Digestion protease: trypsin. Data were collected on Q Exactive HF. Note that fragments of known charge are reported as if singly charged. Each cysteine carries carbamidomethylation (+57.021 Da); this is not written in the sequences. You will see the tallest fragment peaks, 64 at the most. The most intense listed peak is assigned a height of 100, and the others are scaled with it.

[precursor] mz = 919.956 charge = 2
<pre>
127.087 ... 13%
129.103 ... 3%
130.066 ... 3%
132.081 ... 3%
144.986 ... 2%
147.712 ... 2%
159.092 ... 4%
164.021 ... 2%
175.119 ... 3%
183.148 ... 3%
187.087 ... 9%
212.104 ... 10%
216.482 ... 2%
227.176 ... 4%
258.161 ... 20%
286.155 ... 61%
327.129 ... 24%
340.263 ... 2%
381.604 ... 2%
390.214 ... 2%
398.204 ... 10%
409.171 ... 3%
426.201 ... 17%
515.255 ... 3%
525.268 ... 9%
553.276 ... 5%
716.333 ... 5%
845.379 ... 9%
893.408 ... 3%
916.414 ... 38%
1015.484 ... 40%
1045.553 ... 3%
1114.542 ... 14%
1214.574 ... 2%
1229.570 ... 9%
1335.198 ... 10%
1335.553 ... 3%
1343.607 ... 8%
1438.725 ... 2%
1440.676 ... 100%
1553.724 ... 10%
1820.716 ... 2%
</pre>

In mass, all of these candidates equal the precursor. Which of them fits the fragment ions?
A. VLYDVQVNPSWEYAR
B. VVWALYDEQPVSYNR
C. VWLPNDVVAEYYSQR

(C)

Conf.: 99%
Identified fragments: 1440.68 (y(12)), 286.16 (b(2)), 1015.48 (y(8)), 916.41 (y(7)), 327.13 (int PND), 258.16 (a(2)), 426.20 (int PNDV), 1114.54 (y(9)), 212.10 (int PN), 845.38 (y(6)), 1229.57 (y(10)), 525.27 (int PNDVV), 1343.61 (y(11)), 716.33 (y(5)), 553.28 (y(4)), 159.09 (imm W), 175.12 (y(1)), 390.21 (y(3))